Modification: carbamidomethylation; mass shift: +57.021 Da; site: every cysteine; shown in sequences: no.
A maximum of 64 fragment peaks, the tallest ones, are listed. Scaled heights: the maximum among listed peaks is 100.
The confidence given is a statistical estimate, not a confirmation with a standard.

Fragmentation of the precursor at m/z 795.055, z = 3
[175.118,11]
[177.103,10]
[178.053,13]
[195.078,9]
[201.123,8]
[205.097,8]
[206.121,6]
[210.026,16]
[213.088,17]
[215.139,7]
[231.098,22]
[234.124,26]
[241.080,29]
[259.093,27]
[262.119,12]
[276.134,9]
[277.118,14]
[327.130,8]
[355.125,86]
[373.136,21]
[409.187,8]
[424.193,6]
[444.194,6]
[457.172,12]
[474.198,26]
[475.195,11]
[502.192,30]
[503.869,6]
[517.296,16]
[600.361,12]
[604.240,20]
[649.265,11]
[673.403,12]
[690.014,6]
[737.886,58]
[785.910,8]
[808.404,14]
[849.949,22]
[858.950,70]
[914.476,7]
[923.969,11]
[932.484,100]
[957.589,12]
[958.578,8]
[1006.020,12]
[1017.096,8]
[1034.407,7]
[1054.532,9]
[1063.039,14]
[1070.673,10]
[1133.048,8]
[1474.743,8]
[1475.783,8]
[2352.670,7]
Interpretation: EENFFEICDELGVKRPSSVK - very high
Monoisotopic mass: 2382.1526 Da; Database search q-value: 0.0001; Protein: Heterogeneous nuclear ribonucleoprotein L (HNRNPL, P14866); Residues: 514-533; Organism: Homo sapiens; Termini: one end was not made by the enzyme
Peak assignments: 932.484 y16^2; 355.125 b3-18; 858.950 y15^2; 737.886 y13^2; 502.192 b4-18; 241.080 b2-18; 259.093 b2; 234.124 int. NF-28; 231.098 a2; 849.949 y15-18^2; 373.136 b3; 517.296 y5; 277.118 int. FE; 1063.039 y18^2; 673.403 y6; 957.589 y9; 600.361 y11^2; 262.119 int. NF; 1006.020 y17^2; 649.265 b5-18; 923.969 y16-17^2; 1070.673 y10; 1054.532 y18-17^2; 409.187 int. NFF; 1474.743 y13; 785.910 y14-17^2

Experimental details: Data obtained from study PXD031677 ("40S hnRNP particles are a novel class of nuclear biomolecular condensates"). The sample was prepared from Homo sapiens. Proteins were cut into peptides with trypsin.